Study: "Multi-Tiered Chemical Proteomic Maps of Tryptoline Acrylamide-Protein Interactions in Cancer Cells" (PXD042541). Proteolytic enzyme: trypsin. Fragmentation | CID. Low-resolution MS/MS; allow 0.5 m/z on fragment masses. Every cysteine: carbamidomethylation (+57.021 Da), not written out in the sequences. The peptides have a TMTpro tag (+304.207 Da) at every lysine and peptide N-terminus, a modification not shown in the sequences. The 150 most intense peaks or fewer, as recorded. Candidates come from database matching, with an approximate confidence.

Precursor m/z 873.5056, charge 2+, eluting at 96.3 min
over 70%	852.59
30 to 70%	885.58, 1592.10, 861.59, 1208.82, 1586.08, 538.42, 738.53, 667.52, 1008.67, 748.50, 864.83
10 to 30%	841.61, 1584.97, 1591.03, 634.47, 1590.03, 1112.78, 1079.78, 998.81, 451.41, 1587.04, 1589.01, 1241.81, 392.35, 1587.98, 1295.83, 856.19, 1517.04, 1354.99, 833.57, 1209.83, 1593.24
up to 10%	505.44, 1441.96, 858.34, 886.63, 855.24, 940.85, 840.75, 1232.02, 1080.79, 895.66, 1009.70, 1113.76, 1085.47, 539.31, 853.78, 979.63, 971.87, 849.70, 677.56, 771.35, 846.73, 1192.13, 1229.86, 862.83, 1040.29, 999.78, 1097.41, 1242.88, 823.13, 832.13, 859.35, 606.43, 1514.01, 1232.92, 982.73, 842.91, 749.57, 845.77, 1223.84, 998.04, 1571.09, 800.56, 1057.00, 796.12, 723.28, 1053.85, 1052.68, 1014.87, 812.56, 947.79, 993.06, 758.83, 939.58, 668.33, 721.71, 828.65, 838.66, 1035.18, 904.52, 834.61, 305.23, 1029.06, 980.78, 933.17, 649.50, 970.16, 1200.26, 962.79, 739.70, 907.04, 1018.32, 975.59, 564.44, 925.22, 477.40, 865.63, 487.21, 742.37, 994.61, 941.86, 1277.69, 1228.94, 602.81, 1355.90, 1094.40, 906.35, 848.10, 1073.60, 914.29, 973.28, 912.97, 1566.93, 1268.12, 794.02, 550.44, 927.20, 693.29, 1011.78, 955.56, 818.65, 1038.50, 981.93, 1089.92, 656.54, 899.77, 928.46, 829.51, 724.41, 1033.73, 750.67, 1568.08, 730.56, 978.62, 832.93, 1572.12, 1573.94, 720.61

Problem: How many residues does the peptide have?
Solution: 10 residues long.

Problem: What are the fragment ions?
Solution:
y1	451.41
y2	538.42
y3	667.52
y4	738.53
y5	885.58
y6	998.81
y7	1112.78
y8	1241.81
y9	1354.99
b1	392.35
b2	505.44
b3	634.47
b4	748.50
b5	861.59
b6	1008.67
b7	1079.78
b8	1208.82
b9	1295.83
y3-H2O	649.50
y8-H2O	1223.84
b4-H2O	730.56
a2	477.40
a3	606.43
a5	833.57
precursor-H2O(2+)	864.83
y2+i	539.31
y3+i	668.33
y4+i	739.70
b4+i	749.57
y5+i	886.63
y6+i	999.78
b6+i	1009.70
b7+i	1080.79
y7+i	1113.76
b8+i	1209.83
y8+i	1242.88
y9+i	1355.90

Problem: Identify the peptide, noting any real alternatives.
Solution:
- SLENIFAESK, 0.99

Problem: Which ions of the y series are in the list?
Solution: y1, y2, y3, y4, y5, y6, y7, y8 and y9.

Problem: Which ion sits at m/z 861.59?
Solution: m/z 861.59 is due to b5, that is, the first 5 residues (SLENI), charge 1+.

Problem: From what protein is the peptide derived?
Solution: Kinesin-like protein KIF14 (KIF14, Q15058), residues 1466 to 1475.

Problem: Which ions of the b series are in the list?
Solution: b1, b2, b3, b4, b5, b6, b7, b8 and b9.